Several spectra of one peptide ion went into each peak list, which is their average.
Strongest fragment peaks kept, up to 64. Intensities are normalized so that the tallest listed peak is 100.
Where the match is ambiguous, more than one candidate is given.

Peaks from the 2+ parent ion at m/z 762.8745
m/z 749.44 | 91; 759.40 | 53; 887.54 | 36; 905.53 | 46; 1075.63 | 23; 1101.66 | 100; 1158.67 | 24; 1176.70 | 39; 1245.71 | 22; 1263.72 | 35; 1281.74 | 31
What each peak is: 749.44: y(7); 905.53: y(8) +R; 1101.66: y(10) +PV; 759.40: b(6)-NH3; 1075.63: a(9)
Sequence: QKS(+79.97)PVRPETSTSK (fairly high, 90%)
Mods: phosphorylation on S3
Elemental formula: C60H106N19O25P
Monoisotopic mass: 1523.7345 Da
Matched intensity: 63%
Backbone bonds with an ion: 3 of 12
Residues whose order the peaks leave open: Q1-S3, P4-V5, P7-K13

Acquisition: The sample was sourced from Zea mays. The experiment used HCD for fragmentation. The fragment scans are low resolution (about ±0.5 m/z).